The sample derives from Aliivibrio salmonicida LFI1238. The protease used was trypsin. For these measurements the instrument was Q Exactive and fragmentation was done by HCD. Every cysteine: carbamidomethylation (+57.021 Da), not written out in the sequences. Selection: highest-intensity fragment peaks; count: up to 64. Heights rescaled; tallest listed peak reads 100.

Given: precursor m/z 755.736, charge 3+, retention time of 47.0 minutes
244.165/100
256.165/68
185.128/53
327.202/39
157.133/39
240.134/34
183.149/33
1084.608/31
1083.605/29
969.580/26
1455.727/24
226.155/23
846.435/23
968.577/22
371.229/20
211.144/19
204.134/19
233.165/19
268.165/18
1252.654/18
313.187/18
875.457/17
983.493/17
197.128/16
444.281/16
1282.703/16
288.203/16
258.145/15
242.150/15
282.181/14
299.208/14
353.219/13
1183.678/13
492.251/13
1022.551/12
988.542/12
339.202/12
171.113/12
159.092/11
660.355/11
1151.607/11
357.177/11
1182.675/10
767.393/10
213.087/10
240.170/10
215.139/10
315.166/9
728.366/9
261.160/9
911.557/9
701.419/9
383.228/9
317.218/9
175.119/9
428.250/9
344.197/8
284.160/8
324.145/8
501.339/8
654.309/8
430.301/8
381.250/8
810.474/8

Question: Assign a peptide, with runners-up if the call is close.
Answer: KEIGPIATPDFLHWTDSLPK
Confidence: confident

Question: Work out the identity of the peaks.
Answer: 159.092 W immonium; 226.155 y2-H2O+; 240.134 b2-H2O+; 244.165 y2+; 258.145 b2+; 268.165 int(IGP); 282.181 int(PIA); 339.202 int(GPIA); 353.219 b3-H2O+; 371.229 b3+; 381.250 int(IGPI); 383.228 int(PIAT); 428.250 b4+; 444.281 y4+; 492.251 y8++; 660.355 y6+; 728.366 y12++; 810.474 b8+; 846.435 y7+; 983.493 y8+; 1022.551 b10+; 1151.607 b11-H2O+; 1282.703 b12+; 1455.727 y12+

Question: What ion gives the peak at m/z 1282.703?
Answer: m/z 1282.703, ion b12+, the first 12 residues (KEIGPIATPDFL), charge 1+.

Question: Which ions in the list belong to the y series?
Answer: y2, y4, y6, y7, y8 and y12.